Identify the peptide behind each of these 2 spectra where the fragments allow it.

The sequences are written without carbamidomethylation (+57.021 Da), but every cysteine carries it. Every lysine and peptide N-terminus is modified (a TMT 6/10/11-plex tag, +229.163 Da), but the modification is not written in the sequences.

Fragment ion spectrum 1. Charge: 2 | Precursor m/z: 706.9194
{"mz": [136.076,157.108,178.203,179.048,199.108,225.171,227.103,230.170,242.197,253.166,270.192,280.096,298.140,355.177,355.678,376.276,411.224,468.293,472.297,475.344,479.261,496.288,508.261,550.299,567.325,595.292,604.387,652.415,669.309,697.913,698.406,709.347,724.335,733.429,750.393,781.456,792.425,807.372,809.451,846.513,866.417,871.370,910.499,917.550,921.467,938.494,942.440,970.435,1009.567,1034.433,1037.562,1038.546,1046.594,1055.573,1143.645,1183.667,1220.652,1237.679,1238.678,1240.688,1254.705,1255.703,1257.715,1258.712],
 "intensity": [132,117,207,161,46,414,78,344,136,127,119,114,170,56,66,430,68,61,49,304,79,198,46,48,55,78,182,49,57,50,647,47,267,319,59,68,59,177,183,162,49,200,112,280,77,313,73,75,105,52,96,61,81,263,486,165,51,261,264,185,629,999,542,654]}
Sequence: FFEREVK
Confidence in the match: moderate
Neutral mass: 1411.824 Da
Ions assigned: cleaved tag (230.170), y1 (376.276), y2 (475.344), y3 (604.387), prec-18^2 (697.913), prec-17^2 (698.406), a4 (781.456), b4-17 (792.425), b4 (809.451), a5 (910.499), b5-17 (921.467), b5 (938.494), a6 (1009.567), b6 (1037.562)

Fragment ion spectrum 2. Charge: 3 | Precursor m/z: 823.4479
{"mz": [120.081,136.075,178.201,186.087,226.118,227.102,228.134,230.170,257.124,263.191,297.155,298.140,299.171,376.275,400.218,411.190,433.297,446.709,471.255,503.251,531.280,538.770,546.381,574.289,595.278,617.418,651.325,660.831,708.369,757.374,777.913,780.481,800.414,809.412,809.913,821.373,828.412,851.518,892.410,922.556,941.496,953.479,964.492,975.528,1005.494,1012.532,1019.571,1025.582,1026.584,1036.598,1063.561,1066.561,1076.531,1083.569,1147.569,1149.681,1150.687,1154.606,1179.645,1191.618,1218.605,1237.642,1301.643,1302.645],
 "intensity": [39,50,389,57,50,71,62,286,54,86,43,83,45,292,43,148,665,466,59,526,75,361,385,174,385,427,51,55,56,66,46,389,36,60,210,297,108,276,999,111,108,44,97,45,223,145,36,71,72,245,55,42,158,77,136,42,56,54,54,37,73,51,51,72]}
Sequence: M[Oxidation]SMPEALAAATINAAYALGK
Confidence in the match: moderate
Next best: MSM[Oxidation]PEALAAATINAAYALGK, very weak
Positional isomers that this scan does not fully resolve.
Organism: Mus musculus
Neutral mass: 2467.322 Da
Ions assigned, taking the likeliest candidate: imm(Y) (136.075), int(NA) (186.087), int(PE) (227.102), int(IN) (228.134), cleaved tag (230.170), int(NAA) (257.124), int(PEA) (298.140), int(INA) (299.171), y1 (376.275), int(ATIN) (400.218), y2 (433.297), b3-64 (531.280), y3 (546.381), b3 (595.278), y4 (617.418), b5-64 (757.374), y5 (780.481), b5 (821.373), b6-64 (828.412), y6 (851.518), b6 (892.410), y7 (922.556), b7-64 (941.496), b7 (1005.494), b8-64 (1012.532), y8-17 (1019.571), y8 (1036.598), b8 (1076.531), b9-64 (1083.569), b9 (1147.569), y9 (1149.681), y9 M+1 (1150.687), b10-64 (1154.606), b10 (1218.605), b11-18 (1301.643), b11-18 M+1 (1302.645)

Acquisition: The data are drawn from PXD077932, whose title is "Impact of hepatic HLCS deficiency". Taxon: Mus musculus. Experimental condition: run type: fraction series; material: liver; genotype: Hlcs floxed; time: 24 h fasted; tmt mix: eGFP-injected control and iCre-injected Hlcs liver knockout; fraction: 24. Peptides were produced with trypsin as the protease. Spectra were acquired by HCD fragmentation; the instrument was Orbitrap Fusion Lumos.